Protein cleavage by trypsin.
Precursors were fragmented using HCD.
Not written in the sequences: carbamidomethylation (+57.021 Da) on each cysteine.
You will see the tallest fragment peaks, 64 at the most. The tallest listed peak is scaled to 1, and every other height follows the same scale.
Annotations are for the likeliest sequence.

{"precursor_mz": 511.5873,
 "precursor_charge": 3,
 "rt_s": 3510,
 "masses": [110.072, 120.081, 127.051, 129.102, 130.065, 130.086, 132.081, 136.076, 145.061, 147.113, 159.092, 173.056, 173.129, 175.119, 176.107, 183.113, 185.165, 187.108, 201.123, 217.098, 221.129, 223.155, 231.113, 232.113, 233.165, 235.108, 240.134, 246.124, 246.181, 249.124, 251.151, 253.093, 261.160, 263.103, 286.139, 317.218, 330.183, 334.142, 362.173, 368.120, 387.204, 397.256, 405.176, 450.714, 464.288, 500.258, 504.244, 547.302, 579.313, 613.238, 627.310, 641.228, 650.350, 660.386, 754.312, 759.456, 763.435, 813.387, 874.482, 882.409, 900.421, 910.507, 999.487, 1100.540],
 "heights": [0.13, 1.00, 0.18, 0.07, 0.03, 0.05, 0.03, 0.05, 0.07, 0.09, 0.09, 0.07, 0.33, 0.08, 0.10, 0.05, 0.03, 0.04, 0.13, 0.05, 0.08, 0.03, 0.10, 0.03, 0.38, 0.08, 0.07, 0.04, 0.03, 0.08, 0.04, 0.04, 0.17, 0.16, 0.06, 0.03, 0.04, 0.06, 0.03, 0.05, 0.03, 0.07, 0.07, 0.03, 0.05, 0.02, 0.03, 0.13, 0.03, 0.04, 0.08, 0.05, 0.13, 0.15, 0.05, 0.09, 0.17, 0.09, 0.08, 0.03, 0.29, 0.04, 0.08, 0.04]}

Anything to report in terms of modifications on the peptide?
No, none.

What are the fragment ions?
ion	m/z
y1 +K	147.113
y3 +HL	397.256
y5 +DD	627.310
y6 +W	813.387
y7 +S	900.421
y7^2	450.714
y8 +V	999.487
y9 +T	1100.540
b2 +GD	173.056
b3 +L	286.139
y1-18	129.102
y1-17	130.086
y7-18	882.409
a2	145.061
internal-DDH	368.120
H immonium	110.072
F immonium	120.081
W immonium	159.092

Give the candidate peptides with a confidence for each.
GDLFTVSWDDHLK - almost certain, 99%
Apparently also in the isolation window: LFIADFAVK [z=2] - y2 246.181, b2 261.160, y3 317.218, y4 464.288, y5 579.313, y6 650.350, y7 763.435, y8 910.507